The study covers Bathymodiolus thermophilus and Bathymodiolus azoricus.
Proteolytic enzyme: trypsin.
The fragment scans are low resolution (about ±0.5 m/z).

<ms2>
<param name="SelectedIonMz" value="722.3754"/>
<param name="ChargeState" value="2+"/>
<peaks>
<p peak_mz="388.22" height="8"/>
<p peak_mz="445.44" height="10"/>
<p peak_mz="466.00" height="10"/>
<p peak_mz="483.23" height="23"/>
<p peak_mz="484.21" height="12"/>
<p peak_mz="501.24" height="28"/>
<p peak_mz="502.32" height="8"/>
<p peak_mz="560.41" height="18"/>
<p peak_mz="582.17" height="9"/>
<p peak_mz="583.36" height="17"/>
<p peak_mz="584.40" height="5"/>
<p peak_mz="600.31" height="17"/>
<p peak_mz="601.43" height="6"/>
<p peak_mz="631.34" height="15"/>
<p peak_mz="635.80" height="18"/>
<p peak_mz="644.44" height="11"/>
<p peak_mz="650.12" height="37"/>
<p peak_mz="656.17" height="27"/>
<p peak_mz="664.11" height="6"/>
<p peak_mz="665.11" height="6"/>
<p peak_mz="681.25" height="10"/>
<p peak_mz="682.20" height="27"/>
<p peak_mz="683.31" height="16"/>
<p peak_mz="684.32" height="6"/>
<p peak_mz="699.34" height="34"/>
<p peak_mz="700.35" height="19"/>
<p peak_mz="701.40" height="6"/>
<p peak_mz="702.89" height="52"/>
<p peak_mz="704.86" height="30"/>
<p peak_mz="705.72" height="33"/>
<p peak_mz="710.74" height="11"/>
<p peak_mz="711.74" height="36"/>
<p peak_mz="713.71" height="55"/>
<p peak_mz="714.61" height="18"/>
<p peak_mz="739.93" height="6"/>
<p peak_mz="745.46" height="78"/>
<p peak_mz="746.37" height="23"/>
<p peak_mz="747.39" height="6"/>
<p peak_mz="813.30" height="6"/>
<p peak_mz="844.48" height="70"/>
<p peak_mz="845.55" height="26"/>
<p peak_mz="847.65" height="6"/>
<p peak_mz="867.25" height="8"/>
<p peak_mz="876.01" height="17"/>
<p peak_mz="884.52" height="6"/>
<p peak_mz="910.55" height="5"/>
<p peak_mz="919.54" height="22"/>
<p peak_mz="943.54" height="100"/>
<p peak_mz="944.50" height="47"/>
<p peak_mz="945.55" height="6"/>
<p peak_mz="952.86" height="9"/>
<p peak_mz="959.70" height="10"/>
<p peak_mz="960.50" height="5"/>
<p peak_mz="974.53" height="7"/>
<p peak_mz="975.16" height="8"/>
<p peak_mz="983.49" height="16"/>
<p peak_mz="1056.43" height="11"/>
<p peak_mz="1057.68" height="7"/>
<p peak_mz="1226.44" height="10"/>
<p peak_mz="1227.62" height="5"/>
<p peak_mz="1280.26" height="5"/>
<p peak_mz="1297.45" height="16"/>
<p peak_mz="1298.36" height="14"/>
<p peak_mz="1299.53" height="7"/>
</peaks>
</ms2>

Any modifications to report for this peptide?
No, none to report.

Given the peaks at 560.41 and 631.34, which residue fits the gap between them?
Gap 70.93: alanine (A), residue mass 71.04.

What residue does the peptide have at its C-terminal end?
Lysine, i.e. K.

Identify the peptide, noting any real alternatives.
GNDTIVVNADNLAK
Reliability: high

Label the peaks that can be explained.
b4+ 388.22 | y4+ 445.44 | b5-H2O+ 483.23 | b5+ 501.24 | b5+ isotope 502.32 | y5+ 560.41 | b6-NH3+ 583.36 | b6-NH3+ isotope 584.40 | b6+ 600.31 | b6+ isotope 601.43 | y6+ 631.34 | b7+ 699.34 | b7+ isotope 700.35 | prec-H2O++ 713.71 | y7+ 745.46 | y7+ isotope 746.37 | b8+ 813.30 | y8+ 844.48 | y8+ isotope 845.55 | b9+ 884.52 | y9+ 943.54 | y9+ isotope 944.50

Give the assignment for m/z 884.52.
The peak at m/z 884.52 is the ion b9+, which here means the first 9 residues (GNDTIVVNA), charge 1+.